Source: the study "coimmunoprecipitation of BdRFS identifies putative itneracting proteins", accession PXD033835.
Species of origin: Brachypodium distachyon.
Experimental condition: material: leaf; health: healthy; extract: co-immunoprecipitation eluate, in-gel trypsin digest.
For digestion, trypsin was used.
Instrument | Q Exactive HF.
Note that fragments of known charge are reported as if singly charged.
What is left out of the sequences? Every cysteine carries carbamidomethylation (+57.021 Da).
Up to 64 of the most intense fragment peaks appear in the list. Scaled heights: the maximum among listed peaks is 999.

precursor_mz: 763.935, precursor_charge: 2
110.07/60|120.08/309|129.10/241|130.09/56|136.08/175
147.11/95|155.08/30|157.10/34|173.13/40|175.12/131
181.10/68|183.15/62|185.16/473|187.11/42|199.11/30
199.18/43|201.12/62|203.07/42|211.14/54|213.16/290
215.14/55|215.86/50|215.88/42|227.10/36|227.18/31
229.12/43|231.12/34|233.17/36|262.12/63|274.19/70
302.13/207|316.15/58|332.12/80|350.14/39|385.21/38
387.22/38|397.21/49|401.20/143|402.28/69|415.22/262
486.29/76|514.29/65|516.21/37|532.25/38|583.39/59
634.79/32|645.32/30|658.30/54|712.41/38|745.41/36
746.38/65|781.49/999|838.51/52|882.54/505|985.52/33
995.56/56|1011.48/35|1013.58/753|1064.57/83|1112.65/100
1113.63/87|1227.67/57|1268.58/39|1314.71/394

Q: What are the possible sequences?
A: VISDVMTPTPLVVR
Estimated confidence: confident, 99%

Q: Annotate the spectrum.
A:
173.13 → int(IS-28)
175.12 → y1
181.10 → int(TP-18)
183.15 → int(PL-28)
185.16 → a2
199.11 → int(TP)
201.12 → int(IS)
203.07 → int(SD)
211.14 → int(PL)
213.16 → b2
231.12 → int(VM)
274.19 → y2
302.13 → int(SDV)
316.15 → int(ISD)
387.22 → a4
397.21 → b4-18
415.22 → b4
486.29 → a5
514.29 → b5
583.39 → y5
645.32 → b6
746.38 → b7
781.49 → y7
882.54 → y8
1013.58 → y9
1112.65 → y10
1227.67 → y11
1314.71 → y12

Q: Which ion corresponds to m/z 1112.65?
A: The ion observed at m/z 1112.65 is y10. It represents the last 10 residues (VMTPTPLVVR), charge 1+.

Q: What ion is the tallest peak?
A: The ion observed at m/z 781.49 is y7. It represents the last 7 residues (PTPLVVR), charge 1+.

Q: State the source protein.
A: CBS domain-containing protein (LOC100828819, I1IIT2), residues 164 to 177.